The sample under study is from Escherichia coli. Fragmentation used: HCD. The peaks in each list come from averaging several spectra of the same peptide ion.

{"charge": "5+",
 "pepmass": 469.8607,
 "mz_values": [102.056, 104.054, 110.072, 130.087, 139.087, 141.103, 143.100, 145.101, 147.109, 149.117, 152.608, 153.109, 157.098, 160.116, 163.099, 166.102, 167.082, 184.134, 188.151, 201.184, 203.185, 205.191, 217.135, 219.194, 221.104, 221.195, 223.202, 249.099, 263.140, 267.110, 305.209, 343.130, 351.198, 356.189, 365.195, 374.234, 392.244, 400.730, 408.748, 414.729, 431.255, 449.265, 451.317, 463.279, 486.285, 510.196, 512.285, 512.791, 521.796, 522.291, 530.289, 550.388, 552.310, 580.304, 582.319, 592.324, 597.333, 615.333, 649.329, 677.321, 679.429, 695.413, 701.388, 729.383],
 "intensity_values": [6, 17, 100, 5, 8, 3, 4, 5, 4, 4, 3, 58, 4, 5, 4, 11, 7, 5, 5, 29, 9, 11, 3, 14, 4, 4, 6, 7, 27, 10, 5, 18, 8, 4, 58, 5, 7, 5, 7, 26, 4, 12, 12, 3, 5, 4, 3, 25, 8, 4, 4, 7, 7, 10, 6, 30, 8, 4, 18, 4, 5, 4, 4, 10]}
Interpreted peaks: [(451.317, "y1"), (550.388, "y2"), (679.429, "y3"), (408.748, "y4^2"), (530.289, "y6^2"), (392.244, "b1"), (463.279, "b2"), (592.324, "b3"), (729.383, "b4"), (365.195, "b4^2"), (414.729, "b5^2"), (521.796, "b7^2"), (356.189, "b4-18^2"), (512.791, "b7-18^2"), (701.388, "a4"), (249.099, "int EH-18"), (267.110, "int EH"), (510.196, "int NEHE"), (102.056, "imm(E)"), (104.054, "imm(M)"), (110.072, "imm(H)"), (305.209, "whole tag"), (522.291, "b7^2+i")]
Best hit: [+304.2054]-SAEHVLTMLNEHEVK[+304.2054] (firm, 99%)
Mods: an iTRAQ 8-plex tag on the N-terminus and an iTRAQ 8-plex tag on K15 | Calculated monoisotopic mass: 2344.2670 Da | Intensity explained: 50% | Order taken from the database: L6-T7, M8-L9, N10-E11